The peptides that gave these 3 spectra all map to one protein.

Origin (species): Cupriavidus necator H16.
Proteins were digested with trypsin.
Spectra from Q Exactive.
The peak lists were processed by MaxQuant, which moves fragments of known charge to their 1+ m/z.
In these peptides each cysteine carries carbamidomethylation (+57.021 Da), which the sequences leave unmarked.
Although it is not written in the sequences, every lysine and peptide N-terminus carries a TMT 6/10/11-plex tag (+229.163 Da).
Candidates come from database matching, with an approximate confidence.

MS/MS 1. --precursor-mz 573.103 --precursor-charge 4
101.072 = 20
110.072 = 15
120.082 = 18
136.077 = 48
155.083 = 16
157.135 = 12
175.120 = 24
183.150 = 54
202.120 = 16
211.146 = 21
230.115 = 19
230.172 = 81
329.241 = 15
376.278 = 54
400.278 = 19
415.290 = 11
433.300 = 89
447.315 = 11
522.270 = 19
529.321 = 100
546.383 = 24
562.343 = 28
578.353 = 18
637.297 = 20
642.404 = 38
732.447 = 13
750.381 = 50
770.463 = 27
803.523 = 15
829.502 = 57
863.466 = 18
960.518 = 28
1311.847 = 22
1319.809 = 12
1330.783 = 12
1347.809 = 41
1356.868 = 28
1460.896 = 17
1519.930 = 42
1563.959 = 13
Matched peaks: 376.278 [y(1) +K] | 433.300 [y(2) +G] | 562.343 [y(3) +E] | 732.447 [y(5) +GL] | 829.502 [y(6) +P] | 1356.868 [y(9) +GKL] | 1519.930 [y(10) +Y] | 329.241 [b(1) +V] | 400.278 [b(2) +A] | 529.321 [b(3) +E] | 642.404 [b(4) +L] | 770.463 [b(5) +Q] | 1347.809 [b(8) +YGK] | 1460.896 [b(9) +L] | 415.290 [y(2)-H2O] | 1330.783 [b(8)-NH3] | 1319.809 [a(8)] | 155.083 [int PG] | 183.150 [int LP-CO] | 211.146 [int LP] | 578.353 [int YGK] | 101.072 [imm. Q] | 136.077 [imm. Y] | 230.172 [whole tag]
What it could be: {"VAELQYGKLPGLEGK": "firm, 99%"}

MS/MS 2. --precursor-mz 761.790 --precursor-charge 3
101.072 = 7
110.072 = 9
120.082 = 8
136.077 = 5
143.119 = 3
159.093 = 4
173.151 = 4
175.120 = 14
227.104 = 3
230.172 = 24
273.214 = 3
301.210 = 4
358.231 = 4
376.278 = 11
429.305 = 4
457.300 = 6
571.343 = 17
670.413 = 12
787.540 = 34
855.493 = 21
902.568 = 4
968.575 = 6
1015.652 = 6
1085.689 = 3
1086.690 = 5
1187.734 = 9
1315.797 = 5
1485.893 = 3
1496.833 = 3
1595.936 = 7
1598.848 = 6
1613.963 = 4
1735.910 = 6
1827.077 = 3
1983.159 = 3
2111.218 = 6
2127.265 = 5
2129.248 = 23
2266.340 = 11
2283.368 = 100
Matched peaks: 175.120 [y(1) +R] | 787.540 [y(5)] | 902.568 [y(6) +D] | 1015.652 [y(7) +L] | 1086.690 [y(8) +A] | 1187.734 [y(9) +T] | 1315.797 [y(10) +Q] | 1485.893 [y(12) +GL] | 1613.963 [y(13) +Q] | 1827.077 [y(15) +NV] | 1983.159 [y(17) +GV] | 301.210 [b(1) +A] | 358.231 [b(2) +G] | 457.300 [b(3) +V] | 571.343 [b(4) +N] | 670.413 [b(5) +V] | 855.493 [b(7) +QG] | 968.575 [b(8) +L] | 1496.833 [b(13)] | 273.214 [a(1)] | 429.305 [a(3)] | 2283.368 [parent] | 101.072 [imm. Q] | 230.172 [whole tag]
What it could be: {"AGVNVQGLQTALDAAIKR": "firm, 99%"}

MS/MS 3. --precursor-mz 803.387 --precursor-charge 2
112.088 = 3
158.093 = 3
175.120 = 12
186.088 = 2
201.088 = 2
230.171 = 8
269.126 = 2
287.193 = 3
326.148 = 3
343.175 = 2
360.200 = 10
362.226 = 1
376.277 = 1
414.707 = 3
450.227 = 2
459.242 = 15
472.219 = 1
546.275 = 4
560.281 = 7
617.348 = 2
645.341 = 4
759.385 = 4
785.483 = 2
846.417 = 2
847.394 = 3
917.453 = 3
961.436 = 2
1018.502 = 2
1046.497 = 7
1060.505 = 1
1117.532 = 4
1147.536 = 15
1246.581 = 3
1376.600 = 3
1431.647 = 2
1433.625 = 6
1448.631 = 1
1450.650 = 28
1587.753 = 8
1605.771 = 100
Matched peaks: 175.120 [y(1) +R] | 360.200 [y(3) +GQ] | 560.281 [y(5) +AE] | 847.394 [y(8) +SAE] | 961.436 [y(9) +N] | 1060.505 [y(10) +V] | 1147.536 [y(11) +S] | 287.193 [b(1) +G] | 459.242 [b(3) +GD] | 546.275 [b(4) +S] | 645.341 [b(5) +V] | 759.385 [b(6) +N] | 846.417 [b(7) +S] | 917.453 [b(8) +A] | 1046.497 [b(9) +E] | 1117.532 [b(10) +A] | 1246.581 [b(11) +E] | 1431.647 [b(13) +GQ] | 158.093 [y(1)-NH3] | 343.175 [y(3)-NH3] | 472.219 [y(4)-NH3] | 617.348 [a(5)] | 1018.502 [a(9)] | 1605.771 [parent] | 112.088 [imm. R-NH3] | 230.171 [whole tag]
What it could be: {"GGDSVNSAEAEGQR": "firm, 99%"}

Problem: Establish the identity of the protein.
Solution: Chaperone protein ClpB (clpB1, Q0K9H5).

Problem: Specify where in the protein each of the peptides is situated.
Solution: AGVNVQGLQTALDAAIKR (53-70), GGDSVNSAEAEGQR (144-157), VAELQYGKLPGLEGK (497-511).

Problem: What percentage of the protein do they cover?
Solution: 47 of 862 residues (5%).